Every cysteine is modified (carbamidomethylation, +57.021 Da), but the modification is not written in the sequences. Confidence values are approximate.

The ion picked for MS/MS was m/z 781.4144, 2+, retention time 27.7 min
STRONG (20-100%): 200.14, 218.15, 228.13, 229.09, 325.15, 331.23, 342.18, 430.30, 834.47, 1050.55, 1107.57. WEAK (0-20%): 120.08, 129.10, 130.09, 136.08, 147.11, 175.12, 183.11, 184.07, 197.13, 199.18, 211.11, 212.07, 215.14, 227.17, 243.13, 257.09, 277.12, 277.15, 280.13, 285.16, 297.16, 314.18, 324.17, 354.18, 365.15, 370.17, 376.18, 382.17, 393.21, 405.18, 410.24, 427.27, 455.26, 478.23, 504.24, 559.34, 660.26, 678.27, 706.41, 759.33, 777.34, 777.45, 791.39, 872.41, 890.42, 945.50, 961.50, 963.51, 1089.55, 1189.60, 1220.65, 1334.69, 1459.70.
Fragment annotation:
mz,ion
228.13,b2
342.18,b3
1107.57,y11
200.14,a2
834.47,y8
1050.55,y10
331.23,y3
218.15,y2
229.09,int(NN)
325.15,b3-NH3
430.30,y4
211.11,b2-NH3
1220.65,y12
147.11,y1
963.51,y9
706.41,y6
559.34,y5
427.27,a4
1334.69,y13
129.10,y1-H2O
455.26,b4
1089.55,y11-H2O
120.08,Imm-F
277.12,int(FE)
314.18,a3
324.17,b3-H2O
376.18,int(FEV)
130.09,y1-NH3
405.18,int(EGAF)
777.45,y7
945.50,y9-H2O
285.16,int(NLG)
Shortlist:
- LNNLGSEGAFEVLAK (prob. 0.99)
PTMs: none; Formula: C69H112N18O23; Calculated monoisotopic mass: 1560.8148 Da; Cleavages seen: 13 of 14; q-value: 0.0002; Protein: Aminotransferase (COPRO5265_1194, B5Y9Q5); Location: 8-22

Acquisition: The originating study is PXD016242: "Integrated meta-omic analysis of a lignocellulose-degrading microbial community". Sample conditions: organism: SEM1b microbial consortium (Ruminiclostridium thermocellum, Coprothermobacter proteolyticus, Methanothermobacter thermautotrophicus and others); material: cells from culture; medium: spruce cellulose medium; time: 18 h. For digestion, trypsin was used. Data were collected with HCD fragmentation on Q Exactive.